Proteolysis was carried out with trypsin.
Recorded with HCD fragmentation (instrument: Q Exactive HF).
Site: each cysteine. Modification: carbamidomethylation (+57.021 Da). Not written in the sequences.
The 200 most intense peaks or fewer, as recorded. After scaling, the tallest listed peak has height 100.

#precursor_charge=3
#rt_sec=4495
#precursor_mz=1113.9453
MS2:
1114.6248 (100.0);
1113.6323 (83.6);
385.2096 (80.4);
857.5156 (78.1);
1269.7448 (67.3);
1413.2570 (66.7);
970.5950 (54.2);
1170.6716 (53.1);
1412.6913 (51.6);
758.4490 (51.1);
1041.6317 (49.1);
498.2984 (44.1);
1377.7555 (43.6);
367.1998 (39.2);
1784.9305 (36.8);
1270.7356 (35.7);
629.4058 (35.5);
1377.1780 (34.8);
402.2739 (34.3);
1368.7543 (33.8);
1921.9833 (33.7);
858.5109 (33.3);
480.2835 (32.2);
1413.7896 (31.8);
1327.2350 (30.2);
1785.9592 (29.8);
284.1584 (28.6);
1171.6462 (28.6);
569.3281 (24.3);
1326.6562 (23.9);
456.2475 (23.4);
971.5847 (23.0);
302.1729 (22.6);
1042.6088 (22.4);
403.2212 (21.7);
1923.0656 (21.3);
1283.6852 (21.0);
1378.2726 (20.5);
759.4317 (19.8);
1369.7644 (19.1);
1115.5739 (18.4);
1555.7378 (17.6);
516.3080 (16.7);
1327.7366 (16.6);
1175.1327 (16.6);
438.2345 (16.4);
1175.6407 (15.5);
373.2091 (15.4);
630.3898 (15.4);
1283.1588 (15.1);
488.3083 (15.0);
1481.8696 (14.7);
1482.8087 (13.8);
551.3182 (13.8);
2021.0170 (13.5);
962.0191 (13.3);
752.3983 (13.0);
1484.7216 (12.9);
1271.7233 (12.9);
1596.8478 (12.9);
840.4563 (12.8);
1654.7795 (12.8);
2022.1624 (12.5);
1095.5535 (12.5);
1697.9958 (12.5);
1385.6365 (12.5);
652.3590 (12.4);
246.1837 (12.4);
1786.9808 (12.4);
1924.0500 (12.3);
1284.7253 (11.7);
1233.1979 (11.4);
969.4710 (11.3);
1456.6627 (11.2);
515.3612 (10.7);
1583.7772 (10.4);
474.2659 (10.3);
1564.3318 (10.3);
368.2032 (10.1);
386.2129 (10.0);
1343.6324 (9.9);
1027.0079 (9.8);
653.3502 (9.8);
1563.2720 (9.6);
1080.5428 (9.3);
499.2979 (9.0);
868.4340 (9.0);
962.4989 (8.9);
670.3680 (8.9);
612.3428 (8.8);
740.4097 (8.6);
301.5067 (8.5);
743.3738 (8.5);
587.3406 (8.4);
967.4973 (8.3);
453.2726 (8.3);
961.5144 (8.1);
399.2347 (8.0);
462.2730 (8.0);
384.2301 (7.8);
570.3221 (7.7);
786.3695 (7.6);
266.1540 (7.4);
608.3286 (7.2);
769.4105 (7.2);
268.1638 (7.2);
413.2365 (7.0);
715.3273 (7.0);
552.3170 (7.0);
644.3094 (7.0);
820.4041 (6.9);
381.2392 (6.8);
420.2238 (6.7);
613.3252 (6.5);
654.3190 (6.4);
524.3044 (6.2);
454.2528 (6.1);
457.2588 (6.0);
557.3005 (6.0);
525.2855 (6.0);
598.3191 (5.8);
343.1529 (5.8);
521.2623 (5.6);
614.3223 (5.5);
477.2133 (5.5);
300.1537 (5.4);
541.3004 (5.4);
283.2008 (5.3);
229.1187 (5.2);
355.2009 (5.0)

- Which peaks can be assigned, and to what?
  246.1837	y2 +VK
402.2739	y3 +K[+27.9949]
515.3612	y4 +L
629.4058	y5 +N
758.4490	y6 +E
857.5156	y7 +V
970.5950	y8 +I
1041.6317	y9 +A
1170.6716	y10 +E
1269.7448	y11 +V
1481.8696	y13 +LV
1697.9958	y15 +TD
961.5144	y17(2+) +HS
1175.1327	y22(2+)
302.1729	b3 +TLS
403.2212	b4 +T
516.3080	b5 +I
587.3406	b6 +A
1413.2570	b28(2+)
1368.7543	y26-NH3(2+)
284.1584	b3-H2O
385.2096	b4-H2O
498.2984	b5-H2O
569.3281	b6-H2O
670.3680	b7-H2O
1115.5739	b12-H2O
769.4105	b16-H2O(2+)
1027.0079	b21-H2O(2+)
488.3083	a5
373.2091	int STIA
456.2475	int IVEN
386.2129	b4-H2O isotope
499.2979	b5-H2O isotope
962.0191	y17(2+) isotope
1175.6407	y22(2+) isotope

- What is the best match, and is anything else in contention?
  TLSTIATSTDAASVVHSTDLVVEAIVENLK[+27.9949]VK
Estimated probability: 0.90